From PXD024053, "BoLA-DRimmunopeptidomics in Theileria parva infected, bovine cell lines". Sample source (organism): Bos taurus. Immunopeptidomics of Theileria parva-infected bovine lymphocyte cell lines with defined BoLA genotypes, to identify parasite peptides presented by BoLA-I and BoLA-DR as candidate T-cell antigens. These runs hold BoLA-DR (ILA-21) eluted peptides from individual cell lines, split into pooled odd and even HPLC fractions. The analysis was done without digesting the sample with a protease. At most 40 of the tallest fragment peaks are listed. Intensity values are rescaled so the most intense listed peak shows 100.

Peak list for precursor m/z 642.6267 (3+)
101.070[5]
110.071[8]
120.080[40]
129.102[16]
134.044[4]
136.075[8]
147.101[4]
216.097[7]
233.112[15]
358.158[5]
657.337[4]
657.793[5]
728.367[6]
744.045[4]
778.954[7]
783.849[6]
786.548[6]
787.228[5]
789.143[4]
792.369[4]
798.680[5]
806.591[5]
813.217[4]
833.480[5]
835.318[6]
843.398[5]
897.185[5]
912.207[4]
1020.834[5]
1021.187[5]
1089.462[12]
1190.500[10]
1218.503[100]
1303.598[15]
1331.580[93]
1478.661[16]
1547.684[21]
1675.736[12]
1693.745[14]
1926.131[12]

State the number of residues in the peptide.
Peptide length = 16 residues.

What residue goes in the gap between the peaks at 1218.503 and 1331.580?
The peaks are 113.077 apart, matching leucine or isoleucine (L/I) with residue mass 113.084.

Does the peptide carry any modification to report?
No, none to report.

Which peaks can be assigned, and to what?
{"Imm-Q": 101.070, "Imm-H": 110.071, "Imm-F": 120.080, "y1": 134.044, "Imm-Y": 136.075, "internal SQ": 216.097, "y2": 233.112, "internal DEL": 358.158, "b5": 657.337, "b6": 728.367, "b7": 843.398, "b9": 1089.462, "b10": 1218.503, "a11": 1303.598, "b11": 1331.580, "b12": 1478.661, "b13-H2O": 1547.684, "b14-H2O": 1675.736, "b14": 1693.745}

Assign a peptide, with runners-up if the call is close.
HDKYLADMDELFSQVD
ID confidence: firm, 99%

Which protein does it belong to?
E3 ubiquitin-protein ligase CHIP (STUB1, E1B7G3), residues 493 to 508 (other genes whose proteins hold it: 2).

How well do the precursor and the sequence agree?
Calc. m/z 642.6244, error +3.6 ppm.